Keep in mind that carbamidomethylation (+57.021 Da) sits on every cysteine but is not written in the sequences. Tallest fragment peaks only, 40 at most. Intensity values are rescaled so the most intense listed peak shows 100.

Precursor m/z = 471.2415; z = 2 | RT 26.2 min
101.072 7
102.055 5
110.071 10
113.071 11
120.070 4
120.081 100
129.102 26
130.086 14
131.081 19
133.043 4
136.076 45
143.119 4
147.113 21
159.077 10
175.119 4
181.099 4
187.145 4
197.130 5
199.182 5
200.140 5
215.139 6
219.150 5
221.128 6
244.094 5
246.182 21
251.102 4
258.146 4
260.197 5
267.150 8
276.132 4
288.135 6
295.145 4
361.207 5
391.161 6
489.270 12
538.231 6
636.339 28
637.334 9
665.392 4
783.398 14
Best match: GTFFQDVK
Reliability: 99%
Lower-ranked matches: none
Calculated monoisotopic mass: 940.4654 Da
Mass error: +3.2 ppm
Matched intensity: 66%
Backbone bonds with an ion: 6 of 7
Observed mass: 940.468 Da
What each peak is: F immonium at 120.08 | y5 at 636.34 | y1-H2O at 129.10 | y1 at 147.11 | y2 at 246.18 | a2 at 131.08 | y1-NH3 at 130.09 | y6 at 783.40 | y4 at 489.27 | b2 at 159.08 | internal FF-CO at 267.15 | Q immonium at 101.07 | b3-H2O at 288.14 | internal FFQD at 538.23 | internal FQD at 391.16 | internal QD at 244.09 | y3 at 361.21 | internal FF at 295.15

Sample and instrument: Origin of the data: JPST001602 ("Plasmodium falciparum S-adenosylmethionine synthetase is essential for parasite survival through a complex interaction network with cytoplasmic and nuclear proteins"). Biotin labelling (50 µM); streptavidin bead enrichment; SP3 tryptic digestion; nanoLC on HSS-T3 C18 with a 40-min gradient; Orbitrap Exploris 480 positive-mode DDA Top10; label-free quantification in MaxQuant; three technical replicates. Experimental condition: organism: Plasmodium falciparum; strain: NF54; extract: streptavidin pull-down of biotinylated proteins; method: nanoLC-MS/MS Orbitrap Exploris 480 DDA positive mode. Protein digestion was performed with trypsin. Ion dissociation was performed by HCD.